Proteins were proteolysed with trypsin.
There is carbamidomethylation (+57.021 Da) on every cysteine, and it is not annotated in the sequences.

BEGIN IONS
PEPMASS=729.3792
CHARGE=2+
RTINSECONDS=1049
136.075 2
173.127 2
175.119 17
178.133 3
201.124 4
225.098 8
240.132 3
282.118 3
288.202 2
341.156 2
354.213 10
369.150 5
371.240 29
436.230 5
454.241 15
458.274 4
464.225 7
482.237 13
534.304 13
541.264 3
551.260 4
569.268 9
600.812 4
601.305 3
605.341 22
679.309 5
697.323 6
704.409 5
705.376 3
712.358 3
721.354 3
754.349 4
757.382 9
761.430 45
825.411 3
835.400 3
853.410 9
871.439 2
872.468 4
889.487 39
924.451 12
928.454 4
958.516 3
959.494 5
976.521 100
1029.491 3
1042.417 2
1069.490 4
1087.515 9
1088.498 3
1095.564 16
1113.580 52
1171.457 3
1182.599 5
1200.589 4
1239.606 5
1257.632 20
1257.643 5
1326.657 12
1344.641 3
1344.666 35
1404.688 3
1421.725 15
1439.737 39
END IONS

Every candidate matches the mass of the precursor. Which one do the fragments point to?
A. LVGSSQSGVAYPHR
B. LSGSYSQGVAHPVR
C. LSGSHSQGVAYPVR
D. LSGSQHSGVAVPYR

It is C, LSGSHSQGVAYPVR. b and y ions matched: 2 for A, 9 for B, 20 for C and 15 for D.

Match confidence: almost certain
What each peak is: y1 at 175.119; y3 at 371.240; y4 at 534.304; y5 at 605.341; y6 at 704.409; y7 at 761.430; y8 at 889.487; y9 at 976.521; y10 at 1113.580; y11^2 at 600.812; y12 at 1257.632; y13 at 1344.666; b2 at 201.124; b5 at 482.237; b6 at 569.268; b7 at 697.323; b8 at 754.349; b9 at 853.410; b10 at 924.451; b11 at 1087.515; y3-17 at 354.213; y8-17 at 872.468; y9-18 at 958.516; y9-17 at 959.494; y10-18 at 1095.564; y11-18 at 1182.599; y13-18 at 1326.657; b3-18 at 240.132; b5-18 at 464.225; b6-18 at 551.260; b7-18 at 679.309; b9-18 at 835.400; a2 at 173.127; a5 at 454.241; internal SH at 225.098; internal GSH at 282.118; internal SGSH at 369.150; Y immonium at 136.075